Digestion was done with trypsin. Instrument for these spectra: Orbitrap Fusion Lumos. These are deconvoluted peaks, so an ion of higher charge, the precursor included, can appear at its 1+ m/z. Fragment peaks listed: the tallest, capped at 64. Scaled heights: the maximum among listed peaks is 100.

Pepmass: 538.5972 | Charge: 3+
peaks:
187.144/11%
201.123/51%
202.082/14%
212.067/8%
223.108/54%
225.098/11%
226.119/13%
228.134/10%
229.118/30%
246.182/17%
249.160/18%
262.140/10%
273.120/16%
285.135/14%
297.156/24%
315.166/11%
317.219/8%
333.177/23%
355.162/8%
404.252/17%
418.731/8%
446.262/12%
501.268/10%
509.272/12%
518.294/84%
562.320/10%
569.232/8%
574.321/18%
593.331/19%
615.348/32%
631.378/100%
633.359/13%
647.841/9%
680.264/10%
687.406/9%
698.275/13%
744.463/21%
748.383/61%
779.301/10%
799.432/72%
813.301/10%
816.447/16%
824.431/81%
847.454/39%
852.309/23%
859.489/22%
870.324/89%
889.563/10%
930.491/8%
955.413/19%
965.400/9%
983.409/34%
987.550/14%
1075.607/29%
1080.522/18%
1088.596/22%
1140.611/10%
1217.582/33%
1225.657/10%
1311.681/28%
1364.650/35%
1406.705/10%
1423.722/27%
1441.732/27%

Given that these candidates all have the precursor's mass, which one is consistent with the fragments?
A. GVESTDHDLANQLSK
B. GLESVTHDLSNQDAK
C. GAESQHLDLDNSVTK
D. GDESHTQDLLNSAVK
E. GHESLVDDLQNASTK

The peptide is GDESHTQDLLNSAVK (D).

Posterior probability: 0.99
Peak assignments: 246.182 y2, 273.120 int(NSA), 297.156 int(LNS-H2O), 315.166 int(LNS), 317.219 y3, 404.252 y4, 501.268 y5-NH3, 518.294 y5, 631.378 y6, 647.841 y12-H2O^2+, 744.463 y7, 852.309 b8-H2O, 859.489 y8, 870.324 b8, 955.413 a9, 965.400 b9-H2O, 983.409 b9, 987.550 y9, 1088.596 y10, 1225.657 y11, 1423.722 y13-H2O, 1441.732 y13